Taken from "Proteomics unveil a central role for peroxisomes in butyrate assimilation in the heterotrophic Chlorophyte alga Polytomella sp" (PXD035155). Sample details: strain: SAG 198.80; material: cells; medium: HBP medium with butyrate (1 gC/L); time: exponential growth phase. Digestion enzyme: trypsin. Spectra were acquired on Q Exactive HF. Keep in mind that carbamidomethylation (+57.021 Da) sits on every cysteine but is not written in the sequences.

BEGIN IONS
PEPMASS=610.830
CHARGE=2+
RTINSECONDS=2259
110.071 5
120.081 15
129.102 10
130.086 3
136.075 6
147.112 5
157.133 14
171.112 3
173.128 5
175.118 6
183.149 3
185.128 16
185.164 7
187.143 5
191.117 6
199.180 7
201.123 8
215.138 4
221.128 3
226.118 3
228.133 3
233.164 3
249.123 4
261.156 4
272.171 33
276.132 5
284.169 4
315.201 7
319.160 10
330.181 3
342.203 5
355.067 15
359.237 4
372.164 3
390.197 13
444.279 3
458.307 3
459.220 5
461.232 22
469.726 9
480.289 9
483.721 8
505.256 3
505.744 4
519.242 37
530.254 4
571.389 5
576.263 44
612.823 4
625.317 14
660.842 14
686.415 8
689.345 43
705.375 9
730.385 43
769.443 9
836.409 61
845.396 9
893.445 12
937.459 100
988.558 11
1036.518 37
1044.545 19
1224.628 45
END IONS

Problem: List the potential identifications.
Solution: ALVTFLDAAGDK, very strong

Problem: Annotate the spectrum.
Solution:
120.081  imm(F)
129.102  y1-H2O
130.086  y1-NH3
147.112  y1
157.133  a2
173.128  internal VT-CO
185.128  b2
201.123  internal VT
221.128  internal TF-CO
249.123  internal TF
319.160  y3
390.197  y4
461.232  y5
576.263  y6
689.345  y7
836.409  y8
937.459  y9
1036.518  y10

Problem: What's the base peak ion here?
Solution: m/z 937.459 is labelled y9, which refers to the last 9 residues (TFLDAAGDK), charge 1+.

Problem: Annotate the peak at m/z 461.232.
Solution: Ion y5 is the peak at m/z 461.232: the last 5 residues (AAGDK), charge 1+.